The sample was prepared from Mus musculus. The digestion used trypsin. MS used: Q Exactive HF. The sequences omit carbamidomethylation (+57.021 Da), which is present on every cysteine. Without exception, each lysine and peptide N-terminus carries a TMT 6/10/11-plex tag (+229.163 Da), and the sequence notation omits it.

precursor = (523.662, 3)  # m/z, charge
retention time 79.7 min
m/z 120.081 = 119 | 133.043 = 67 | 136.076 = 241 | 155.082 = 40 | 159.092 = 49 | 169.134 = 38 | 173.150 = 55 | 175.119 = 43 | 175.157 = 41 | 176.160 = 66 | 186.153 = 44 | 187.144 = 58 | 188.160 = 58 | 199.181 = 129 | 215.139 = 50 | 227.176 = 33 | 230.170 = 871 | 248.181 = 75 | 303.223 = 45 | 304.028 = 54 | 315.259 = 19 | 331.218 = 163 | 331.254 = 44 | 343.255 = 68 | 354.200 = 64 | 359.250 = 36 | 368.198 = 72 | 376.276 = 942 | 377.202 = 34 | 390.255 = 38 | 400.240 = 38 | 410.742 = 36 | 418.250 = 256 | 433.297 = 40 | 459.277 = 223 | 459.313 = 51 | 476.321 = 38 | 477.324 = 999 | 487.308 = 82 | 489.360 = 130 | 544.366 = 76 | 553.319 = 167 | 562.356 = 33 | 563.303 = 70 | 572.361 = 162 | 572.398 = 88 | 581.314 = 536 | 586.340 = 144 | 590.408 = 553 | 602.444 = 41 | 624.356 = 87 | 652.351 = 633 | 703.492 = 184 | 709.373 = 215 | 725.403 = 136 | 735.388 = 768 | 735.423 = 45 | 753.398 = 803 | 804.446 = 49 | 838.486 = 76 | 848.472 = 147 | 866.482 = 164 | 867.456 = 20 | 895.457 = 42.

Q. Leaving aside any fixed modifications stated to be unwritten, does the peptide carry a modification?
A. No, nothing to report.

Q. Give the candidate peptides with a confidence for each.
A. TSYATIILTK [near certain]

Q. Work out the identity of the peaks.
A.
- imm(Y), 136.076
- internal-TI-CO, 187.144
- internal-II-CO, 199.181
- internal-TI, 215.139
- internal-II, 227.176
- intact tag, 230.170
- a1, 303.223
- b1, 331.218
- y1-NH3, 359.250
- y1, 376.276
- a2, 390.255
- b2-H2O, 400.240
- b2, 418.250
- y6²⁺, 459.313
- y2, 477.324
- a3, 553.319
- b3-H2O, 563.303
- y3-H2O, 572.398
- b3, 581.314
- y3, 590.408
- a4, 624.356
- b4, 652.351
- y4, 703.492
- a5, 725.403
- b5-H2O, 735.388
- b5, 753.398
- a6, 838.486
- b6-H2O, 848.472
- b6, 866.482

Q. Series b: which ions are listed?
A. b1, b2, b3, b4, b5 and b6.